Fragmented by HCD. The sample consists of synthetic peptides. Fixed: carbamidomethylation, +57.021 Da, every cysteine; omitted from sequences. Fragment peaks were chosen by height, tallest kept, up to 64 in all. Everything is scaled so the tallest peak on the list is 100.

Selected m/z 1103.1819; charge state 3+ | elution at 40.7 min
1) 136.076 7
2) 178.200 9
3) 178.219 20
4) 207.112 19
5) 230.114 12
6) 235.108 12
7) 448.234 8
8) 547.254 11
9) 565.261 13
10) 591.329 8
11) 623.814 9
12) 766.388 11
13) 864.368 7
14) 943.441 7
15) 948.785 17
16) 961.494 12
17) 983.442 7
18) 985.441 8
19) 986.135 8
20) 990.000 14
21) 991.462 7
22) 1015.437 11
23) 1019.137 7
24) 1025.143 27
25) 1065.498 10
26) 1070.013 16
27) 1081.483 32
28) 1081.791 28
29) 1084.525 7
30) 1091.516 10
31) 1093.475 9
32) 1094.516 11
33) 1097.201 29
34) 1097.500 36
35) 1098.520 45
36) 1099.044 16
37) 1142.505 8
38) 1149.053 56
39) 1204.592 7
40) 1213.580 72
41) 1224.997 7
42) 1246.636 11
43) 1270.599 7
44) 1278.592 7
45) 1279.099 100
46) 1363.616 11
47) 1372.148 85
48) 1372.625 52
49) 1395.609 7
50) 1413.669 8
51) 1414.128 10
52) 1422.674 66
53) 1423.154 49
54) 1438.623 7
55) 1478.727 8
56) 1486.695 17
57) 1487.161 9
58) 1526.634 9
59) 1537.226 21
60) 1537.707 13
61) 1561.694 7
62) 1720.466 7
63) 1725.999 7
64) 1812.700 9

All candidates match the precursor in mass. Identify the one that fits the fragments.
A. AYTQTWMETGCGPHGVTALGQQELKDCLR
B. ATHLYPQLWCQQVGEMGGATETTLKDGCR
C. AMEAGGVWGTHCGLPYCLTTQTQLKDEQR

A - AYTQTWMETGCGPHGVTALGQQELKDCLR. For the b and y ions, the match counts are 17 for A, 1 for B and 4 for C.

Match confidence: confident, 99%
Fragment ions: 448.234 is y3 | 1246.636 is y10 | 623.814 is y10 2+ | 766.388 is y13 2+ | 961.494 is y17 2+ | 990.000 is y18 2+ | 1070.013 is y19 2+ | 1098.520 is y20 2+ | 1149.053 is y21 2+ | 1213.580 is y22 2+ | 1279.099 is y23 2+ | 1372.148 is y24 2+ | 1422.674 is y25 2+ | 1486.695 is y26 2+ | 991.462 is y26 3+ | 1537.226 is y27 2+ | 1025.143 is y27 3+ | 235.108 is b2 | 565.261 is b5 | 1204.592 is y22-H2O 2+ | 1270.599 is y23-NH3 2+ | 1363.616 is y24-NH3 2+ | 1413.669 is y25-H2O 2+ | 1414.128 is y25-NH3 2+ | 547.254 is b5-H2O | 864.368 is b7-H2O | 207.112 is a2 | 1097.500 is p-NH3 3+ | 230.114 is internal TQ | 136.076 is Y immonium